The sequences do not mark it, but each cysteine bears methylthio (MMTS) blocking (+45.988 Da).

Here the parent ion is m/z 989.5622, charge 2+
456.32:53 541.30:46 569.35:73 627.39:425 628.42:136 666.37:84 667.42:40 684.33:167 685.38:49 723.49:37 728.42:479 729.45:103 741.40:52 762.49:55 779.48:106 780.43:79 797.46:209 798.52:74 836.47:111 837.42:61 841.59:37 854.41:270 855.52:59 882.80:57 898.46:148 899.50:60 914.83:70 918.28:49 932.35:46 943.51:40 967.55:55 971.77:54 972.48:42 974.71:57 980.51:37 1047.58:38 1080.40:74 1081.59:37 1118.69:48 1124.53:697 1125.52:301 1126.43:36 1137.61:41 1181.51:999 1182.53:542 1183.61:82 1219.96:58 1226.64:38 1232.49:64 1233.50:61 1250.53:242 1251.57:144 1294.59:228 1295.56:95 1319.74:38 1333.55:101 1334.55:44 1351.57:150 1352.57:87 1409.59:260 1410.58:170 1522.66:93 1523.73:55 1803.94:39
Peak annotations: {"456.32": "b4", "541.30": "a5", "569.35": "b5", "627.39": "y5", "628.42": "y5 M+1", "666.37": "b6-H2O", "684.33": "b6", "685.38": "b6 M+1", "728.42": "y6", "729.45": "y6 M+1", "779.48": "b7-H2O", "797.46": "b7", "798.52": "b7 M+1", "836.47": "b8-H2O", "841.59": "y7", "854.41": "b8", "855.52": "b8 M+1", "898.46": "y8", "899.50": "y8 M+1", "980.51": "prec-H2O++", "1080.40": "b10", "1081.59": "b10 M+1", "1124.53": "y10", "1125.52": "y10 M+1", "1137.61": "b11", "1181.51": "y11", "1182.53": "y11 M+1", "1232.49": "b12-H2O", "1250.53": "b12", "1251.57": "b12 M+1", "1294.59": "y12", "1295.56": "y12 M+1", "1333.55": "b13-H2O", "1351.57": "b13", "1352.57": "b13 M+1", "1409.59": "y13", "1410.58": "y13 M+1", "1522.66": "y14", "1523.73": "y14 M+1", "1803.94": "b17"}
Putative peptide: LTQIIDLGPEGITPLELR
Posterior probability: 99%
Chemical formula: C89H152N22O28 | Theoretical neutral mass: 1977.1146 Da | Mass error: -2.4 ppm | Explained intensity: 85% | Protein: Methanethiol oxidase (BEMITA_LOCUS7486, A0A9P0AC30) | Position in protein: 244-261 | Stretches of unproven order: L1-I4, P9-E10, P14-L17

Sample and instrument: The biological material was derived from Bemisia tabaci. Sample details: material: whole adult insects; medium: cotton seedlings. The proteins had been digested by trypsin. MS/MS acquired on LTQ Orbitrap Velos. Low-resolution MS/MS; allow 0.5 m/z on fragment masses.